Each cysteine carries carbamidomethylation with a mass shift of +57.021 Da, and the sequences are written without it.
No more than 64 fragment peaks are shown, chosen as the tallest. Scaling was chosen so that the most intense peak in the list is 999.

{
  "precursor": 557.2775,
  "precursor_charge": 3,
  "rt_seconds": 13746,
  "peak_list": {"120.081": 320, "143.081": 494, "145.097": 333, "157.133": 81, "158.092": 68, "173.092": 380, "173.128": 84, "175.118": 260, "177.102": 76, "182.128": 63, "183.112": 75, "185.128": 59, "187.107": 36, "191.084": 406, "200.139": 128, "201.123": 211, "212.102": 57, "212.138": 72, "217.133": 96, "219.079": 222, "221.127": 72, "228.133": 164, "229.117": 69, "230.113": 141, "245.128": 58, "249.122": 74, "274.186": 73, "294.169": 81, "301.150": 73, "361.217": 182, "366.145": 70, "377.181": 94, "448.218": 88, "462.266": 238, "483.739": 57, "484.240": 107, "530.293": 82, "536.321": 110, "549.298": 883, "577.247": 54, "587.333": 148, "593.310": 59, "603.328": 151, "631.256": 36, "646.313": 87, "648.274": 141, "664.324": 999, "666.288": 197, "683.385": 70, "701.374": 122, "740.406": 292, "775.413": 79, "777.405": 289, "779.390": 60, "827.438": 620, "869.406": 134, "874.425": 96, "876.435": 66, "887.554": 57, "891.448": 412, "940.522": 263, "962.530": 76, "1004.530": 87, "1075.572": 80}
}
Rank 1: SMFTQALNLDSTSVR
How sure: 99%
Competing matches: -
Chemical formula: C70H116N20O25S | Precursor mass error: -2.1 ppm | Matched intensity: 60% | Protein: Nucleolar pre-ribosomal-associated protein 1 (URB1, O60287) | Residues: 438-452 | Protein's organism: Homo sapiens | Order not shown by the fragments: S1-M2, T4-Q5
Matched peaks: {"175.118": "y1", "274.186": "y2", "361.217": "y3", "462.266": "y4", "549.298": "y5", "664.324": "y6", "777.405": "y7", "891.448": "y8", "1004.530": "y9", "1075.572": "y10", "219.079": "b2", "366.145": "b3", "666.288": "b6", "158.092": "y1-NH3", "646.313": "y6-H2O", "874.425": "y8-NH3", "593.310": "y11-H2O++", "577.247": "b5-H2O", "648.274": "b6-H2O", "191.084": "a2", "157.133": "int. AL-CO", "185.128": "int. AL", "187.107": "int. SV", "200.139": "int. LN-CO", "201.123": "int. LD-CO", "212.102": "int. TQ-H2O", "221.127": "int. FT-CO", "228.133": "int. LN", "229.117": "int. LD", "230.113": "int. TQ", "249.122": "int. FT", "301.150": "int. TQA", "377.181": "int. FTQ", "448.218": "int. FTQA", "120.081": "imm. F"}

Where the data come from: Organism: Homo sapiens. Sample details: strain: K562; treatment: none (nuclear proteome); extract: nuclear extract, FASP digest; method: label-free, SAX fractionation; fraction: SAX pH 11. Enzymatic digestion was performed using trypsin. Tandem mass spectra were obtained by HCD.